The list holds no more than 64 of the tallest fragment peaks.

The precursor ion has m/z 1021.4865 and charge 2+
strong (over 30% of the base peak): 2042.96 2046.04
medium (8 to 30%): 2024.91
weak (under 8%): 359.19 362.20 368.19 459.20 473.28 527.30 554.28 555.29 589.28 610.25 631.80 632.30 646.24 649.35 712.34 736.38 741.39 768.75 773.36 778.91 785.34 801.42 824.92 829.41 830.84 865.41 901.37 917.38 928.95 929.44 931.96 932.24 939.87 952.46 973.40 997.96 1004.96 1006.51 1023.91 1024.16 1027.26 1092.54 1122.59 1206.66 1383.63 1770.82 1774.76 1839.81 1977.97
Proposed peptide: ALSNSVSNM(+15.99)GLSESSSLGSAK - very likely, 90%
Modifications: oxidation on M9 | Theoretical neutral mass: 2040.9634 Da | Precursor mass error: -2.4 ppm | Cleavages seen: 10 of 20 | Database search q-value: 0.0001 | Protein match: Forkhead box protein O3 (FOXO3, O43524) | Residues: 549-569 | Organism: Homo sapiens | Neutral mass: 2040.958 Da | Order taken from the database: A1-L2, N4-S7, G10-L11, S15-L17, G18-K21
Assignments: 362.20 y4, 368.19 b4-H2O, 649.35 y7, 736.38 y8, 773.36 b8, 865.41 y9, 929.44 y19++, 952.46 y10, 1122.59 y12, 1383.63 y14, 1770.82 y18, 1839.81 y19-H2O

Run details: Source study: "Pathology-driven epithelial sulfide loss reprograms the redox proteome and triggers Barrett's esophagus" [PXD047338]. Origin (species): Homo sapiens. Digestion: trypsin. Mass spectrometer: timsTOF Pro 2.